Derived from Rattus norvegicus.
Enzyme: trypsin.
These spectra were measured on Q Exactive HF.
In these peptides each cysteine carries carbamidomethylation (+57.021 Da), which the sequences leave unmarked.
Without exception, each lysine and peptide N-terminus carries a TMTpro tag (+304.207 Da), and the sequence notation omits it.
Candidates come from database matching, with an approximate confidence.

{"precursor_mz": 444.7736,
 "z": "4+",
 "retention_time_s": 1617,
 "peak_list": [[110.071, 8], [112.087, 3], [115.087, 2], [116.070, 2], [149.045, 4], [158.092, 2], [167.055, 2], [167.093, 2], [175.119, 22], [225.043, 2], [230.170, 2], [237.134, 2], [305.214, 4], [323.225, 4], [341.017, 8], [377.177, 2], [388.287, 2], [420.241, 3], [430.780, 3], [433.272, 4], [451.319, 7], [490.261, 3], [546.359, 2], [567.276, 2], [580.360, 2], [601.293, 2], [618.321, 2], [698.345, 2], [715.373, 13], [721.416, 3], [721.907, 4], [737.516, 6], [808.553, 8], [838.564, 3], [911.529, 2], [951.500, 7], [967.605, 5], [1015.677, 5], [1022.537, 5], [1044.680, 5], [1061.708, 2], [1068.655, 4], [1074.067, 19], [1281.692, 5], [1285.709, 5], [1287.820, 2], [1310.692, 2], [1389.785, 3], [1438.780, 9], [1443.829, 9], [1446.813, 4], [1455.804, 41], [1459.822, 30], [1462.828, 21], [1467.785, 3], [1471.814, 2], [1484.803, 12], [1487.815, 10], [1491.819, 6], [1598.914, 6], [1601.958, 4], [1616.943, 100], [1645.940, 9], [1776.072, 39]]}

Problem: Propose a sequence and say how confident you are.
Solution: KAPRPQLSDR
Est. probability: 99%

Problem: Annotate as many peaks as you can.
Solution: 1776.072 prec, 175.119 y1, 715.373 y6, 808.553 b2, 951.500 y8-NH3, 737.516 b1, 1022.537 y9-NH3, 1044.680 b4-NH3, 1601.958 b9, 305.214 intact tag, 490.261 y4, 112.087 imm. R-NH3, 377.177 y3, 1061.708 b4, 618.321 y5, 601.293 y5-NH3, 158.092 y1-NH3, 698.345 y6-NH3

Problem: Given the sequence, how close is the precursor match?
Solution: theoretical_mz=444.7739; error=-0.6 ppm.